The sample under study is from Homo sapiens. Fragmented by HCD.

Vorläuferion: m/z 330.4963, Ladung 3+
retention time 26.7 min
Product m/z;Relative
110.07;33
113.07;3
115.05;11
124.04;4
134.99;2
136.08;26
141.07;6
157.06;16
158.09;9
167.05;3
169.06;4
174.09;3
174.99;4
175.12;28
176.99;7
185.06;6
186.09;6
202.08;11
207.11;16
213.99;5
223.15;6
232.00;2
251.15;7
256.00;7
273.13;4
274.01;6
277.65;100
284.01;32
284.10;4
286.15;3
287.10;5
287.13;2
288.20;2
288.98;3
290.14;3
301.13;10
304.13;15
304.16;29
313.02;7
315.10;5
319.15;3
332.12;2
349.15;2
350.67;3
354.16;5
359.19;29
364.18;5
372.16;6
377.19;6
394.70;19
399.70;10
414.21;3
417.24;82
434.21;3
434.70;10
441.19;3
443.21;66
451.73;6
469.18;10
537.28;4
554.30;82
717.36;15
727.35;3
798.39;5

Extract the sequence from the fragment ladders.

The neutral mass calculated from the precursor m/z 330.4963 and charge 3+ is 988.467 Da.

Reading from the C-terminal end, the y series starts at water plus a proton (19.018):
y1 175.12: +156.10 = R
y2 304.16: +129.04 = E
y3 417.24: +113.08 = L/I
y4 554.30: +137.06 = H
y5 717.36: +163.06 = Y
Remaining mass between the last y ion and MH+: 272.11 = an unassigned stretch

From these steps alone: [272.11]YHLER. Read L as L or I.

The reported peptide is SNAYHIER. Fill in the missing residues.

272.11: SNA, 272.112 by calculation
Calculated mass 988.473 Da; observed 988.467 Da.

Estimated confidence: 0.99
Peak annotations:
* 277.65 = y(4)++
* 554.30 = y(4)
* 417.24 = y(3)
* 443.21 = y(7)-NH3++
* 110.07 = imm H
* 359.19 = y(5)++
* 304.16 = y(2)
* 175.12 = y(1)
* 136.08 = imm Y
* 394.70 = y(6)++
* 717.36 = y(5)
* 202.08 = b(2)
* 301.13 = int. YH
* 158.09 = y(1)-NH3
* 251.15 = int. HI
* 185.06 = b(2)-NH3
* 372.16 = int. AYH
* 186.09 = int. NA
* 223.15 = int. HI-CO
* 451.73 = y(7)++
* 537.28 = y(4)-NH3
* 273.13 = int. YH-CO
* 174.09 = a(2)
* 286.15 = y(2)-H2O
* 414.21 = int. YHI
* 350.67 = y(5)-NH3++
* 287.13 = y(2)-NH3
* 349.15 = int. NAY